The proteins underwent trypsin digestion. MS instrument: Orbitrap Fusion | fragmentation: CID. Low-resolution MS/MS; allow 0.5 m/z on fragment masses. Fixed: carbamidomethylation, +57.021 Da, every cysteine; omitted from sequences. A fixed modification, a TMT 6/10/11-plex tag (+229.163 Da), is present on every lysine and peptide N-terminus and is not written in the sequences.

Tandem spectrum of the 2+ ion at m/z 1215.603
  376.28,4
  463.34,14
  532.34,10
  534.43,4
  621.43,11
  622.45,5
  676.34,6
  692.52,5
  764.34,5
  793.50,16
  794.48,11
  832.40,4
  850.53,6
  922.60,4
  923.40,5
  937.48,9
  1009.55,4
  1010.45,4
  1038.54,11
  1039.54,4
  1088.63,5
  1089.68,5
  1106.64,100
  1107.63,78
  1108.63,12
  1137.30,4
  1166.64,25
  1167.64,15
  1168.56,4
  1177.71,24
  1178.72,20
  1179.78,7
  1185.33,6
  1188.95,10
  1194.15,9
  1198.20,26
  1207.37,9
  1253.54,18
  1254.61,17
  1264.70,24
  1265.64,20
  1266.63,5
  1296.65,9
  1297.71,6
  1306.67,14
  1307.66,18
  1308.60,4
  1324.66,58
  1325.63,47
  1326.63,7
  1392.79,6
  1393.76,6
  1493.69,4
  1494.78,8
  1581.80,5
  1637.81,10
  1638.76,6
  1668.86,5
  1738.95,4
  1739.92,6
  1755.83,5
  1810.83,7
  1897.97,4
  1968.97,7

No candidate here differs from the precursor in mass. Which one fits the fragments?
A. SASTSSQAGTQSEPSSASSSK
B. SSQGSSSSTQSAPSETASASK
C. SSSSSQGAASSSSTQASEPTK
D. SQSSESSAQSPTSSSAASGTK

Candidate B, SSQGSSSSTQSAPSETASASK. Matched b and y ions per candidate: 4 for A, 23 for B, 9 for C and 10 for D.

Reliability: 99%
Peak labels:
y2 463.34
b3 532.34
y3 534.43
y4 621.43
y4 13C 622.45
b5 676.34
y5 692.52
y6 793.50
b7-18 832.40
b7 850.53
y7 922.60
b8 937.48
y8 1009.55
b9 1038.54
b9 13C 1039.54
y9-18 1088.63
y9-17 1089.68
y9 1106.64
y9 13C 1107.63
b10 1166.64
b10 13C 1167.64
y10 1177.71
y10 13C 1178.72
b11 1253.54
b11 13C 1254.61
y11 1264.70
y11 13C 1265.64
a12 1296.65
b12-18 1306.67
b12-17 1307.66
b12-17 13C 1308.60
b12 1324.66
b12 13C 1325.63
y12 1392.79
a13 1393.76
y13 1493.69
b15 1637.81
b15 13C 1638.76
b16 1738.95